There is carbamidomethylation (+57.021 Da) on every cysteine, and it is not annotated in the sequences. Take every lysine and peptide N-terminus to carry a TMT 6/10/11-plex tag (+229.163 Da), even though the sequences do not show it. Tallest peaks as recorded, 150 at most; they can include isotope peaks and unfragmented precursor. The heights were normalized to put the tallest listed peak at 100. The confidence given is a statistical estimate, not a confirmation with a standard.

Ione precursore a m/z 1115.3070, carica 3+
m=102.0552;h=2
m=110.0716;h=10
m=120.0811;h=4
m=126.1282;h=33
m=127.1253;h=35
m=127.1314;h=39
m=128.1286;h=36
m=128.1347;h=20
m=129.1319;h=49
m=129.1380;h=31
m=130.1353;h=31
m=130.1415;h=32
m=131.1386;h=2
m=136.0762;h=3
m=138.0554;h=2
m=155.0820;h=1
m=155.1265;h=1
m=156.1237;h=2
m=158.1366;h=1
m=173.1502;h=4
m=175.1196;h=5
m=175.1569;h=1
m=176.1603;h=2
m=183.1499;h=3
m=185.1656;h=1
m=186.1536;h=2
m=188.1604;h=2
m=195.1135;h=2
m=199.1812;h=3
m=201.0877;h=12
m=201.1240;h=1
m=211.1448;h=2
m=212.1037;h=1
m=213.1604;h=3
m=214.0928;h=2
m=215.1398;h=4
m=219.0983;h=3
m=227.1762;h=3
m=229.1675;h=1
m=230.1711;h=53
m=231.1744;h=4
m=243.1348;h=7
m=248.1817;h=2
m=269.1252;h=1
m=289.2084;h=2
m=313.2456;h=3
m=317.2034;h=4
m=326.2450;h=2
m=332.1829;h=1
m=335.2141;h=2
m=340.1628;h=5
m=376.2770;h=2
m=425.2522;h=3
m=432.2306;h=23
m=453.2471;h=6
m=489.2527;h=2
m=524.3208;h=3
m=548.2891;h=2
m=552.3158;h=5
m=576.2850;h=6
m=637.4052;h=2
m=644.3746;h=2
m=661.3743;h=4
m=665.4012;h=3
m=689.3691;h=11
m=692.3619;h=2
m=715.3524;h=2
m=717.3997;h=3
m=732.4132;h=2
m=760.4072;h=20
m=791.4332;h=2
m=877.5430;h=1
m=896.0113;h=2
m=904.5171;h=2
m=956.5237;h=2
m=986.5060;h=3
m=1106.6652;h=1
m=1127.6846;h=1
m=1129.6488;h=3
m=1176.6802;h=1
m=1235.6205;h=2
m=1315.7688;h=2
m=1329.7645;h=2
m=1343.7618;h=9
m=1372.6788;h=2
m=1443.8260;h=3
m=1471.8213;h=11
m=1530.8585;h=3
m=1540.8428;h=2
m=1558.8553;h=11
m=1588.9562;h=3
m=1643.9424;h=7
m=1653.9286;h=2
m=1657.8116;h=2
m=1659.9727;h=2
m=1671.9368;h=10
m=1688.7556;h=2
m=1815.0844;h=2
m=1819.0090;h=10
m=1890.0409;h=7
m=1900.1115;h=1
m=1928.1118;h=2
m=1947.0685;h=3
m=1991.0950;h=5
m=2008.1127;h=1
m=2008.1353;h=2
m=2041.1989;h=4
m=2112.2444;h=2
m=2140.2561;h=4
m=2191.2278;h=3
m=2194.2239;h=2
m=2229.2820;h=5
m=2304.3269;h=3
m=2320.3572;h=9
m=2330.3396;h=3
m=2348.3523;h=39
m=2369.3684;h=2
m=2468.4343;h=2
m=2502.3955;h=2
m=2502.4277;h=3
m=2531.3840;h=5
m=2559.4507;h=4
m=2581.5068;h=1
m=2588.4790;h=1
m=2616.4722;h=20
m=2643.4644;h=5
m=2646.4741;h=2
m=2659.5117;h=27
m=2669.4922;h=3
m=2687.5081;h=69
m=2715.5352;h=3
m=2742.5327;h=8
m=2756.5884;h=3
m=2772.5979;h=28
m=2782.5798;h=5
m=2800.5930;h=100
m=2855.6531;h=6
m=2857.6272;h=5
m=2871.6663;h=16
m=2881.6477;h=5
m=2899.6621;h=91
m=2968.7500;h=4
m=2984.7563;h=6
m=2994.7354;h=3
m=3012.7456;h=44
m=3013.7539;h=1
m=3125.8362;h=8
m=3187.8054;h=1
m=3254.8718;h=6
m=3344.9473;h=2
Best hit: SDGSLAPEKQSLFATKPGGGALVLLEA, 0.99
Modifications: only the fixed ones | Elemental formula: C142[13C]12H254N33[15N]3O45 | Calculated mass: 3342.9007 Da | Share of listed intensity explained: 85% | Bonds covered: 24 of 26 | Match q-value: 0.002 | Protein match: N-acetylgalactosamine kinase (GALK2, Q01415) | Protein positions: 432-458 | Species: Homo sapiens
What each peak is:
219.0983: y2
332.1829: y3
2855.6531: y24
317.2034: b1
432.2306: b2
489.2527: b3
576.2850: b4
689.3691: b5
760.4072: b6
986.5060: b8
1343.7618: b9
1471.8213: b10
1558.8553: b11
1671.9368: b12
1819.0090: b13
1890.0409: b14
1991.0950: b15
2348.3523: b16
2502.4277: b18
2559.4507: b19
2616.4722: b20
2687.5081: b21
2800.5930: b22
2899.6621: b23
3012.7456: b24
3125.8362: b25
3254.8718: b26
201.0877: y2-H2O
1540.8428: b11-H2O
1653.9286: b12-H2O
2330.3396: b16-H2O
2669.4922: b21-H2O
2782.5798: b22-H2O
2881.6477: b23-H2O
2994.7354: b24-H2O
289.2084: a1
548.2891: a4
661.3743: a5
732.4132: a6
1315.7688: a9
1443.8260: a10
1530.8585: a11
1643.9424: a12
2320.3572: a16
2588.4790: a20
2659.5117: a21
2772.5979: a22
2871.6663: a23
2984.7563: a24
155.0820: internal PG
185.1656: internal LV-CO
199.1812: internal LL-CO
201.1240: internal SL
212.1037: internal PGG
213.1604: internal LV
215.1398: internal LE-CO
227.1762: internal LL
243.1348: internal LE
269.1252: internal PGGG
326.2450: internal LVL
340.1628: internal PGGGA
453.2471: internal PGGGAL
102.0552: imm. E
120.0811: imm. F
230.1711: whole tag
126.1282: reporter ion
127.1253: reporter ion
127.1314: reporter ion
128.1286: reporter ion
128.1347: reporter ion
129.1319: reporter ion
129.1380: reporter ion
130.1353: reporter ion
130.1415: reporter ion
131.1386: reporter ion
231.1744: whole tag iso1
3013.7539: b24 iso1

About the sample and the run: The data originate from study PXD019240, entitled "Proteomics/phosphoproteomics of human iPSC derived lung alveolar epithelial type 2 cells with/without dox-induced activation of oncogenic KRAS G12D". Species sampled: Homo sapiens. Sample conditions: strain: iPSC line with NKX2-1 GFP and SFTPC tdTomato reporters; material: iPSC-derived alveolar epithelial type 2 cells; genotype: doxycycline-inducible KRAS G12D in AAVS1; extract: whole proteome; tmt mix: doxycycline vs vehicle. Protease used: trypsin. Instrument of acquisition: Q Exactive HF-X. These are deconvoluted peaks, so an ion of higher charge, the precursor included, can appear at its 1+ m/z.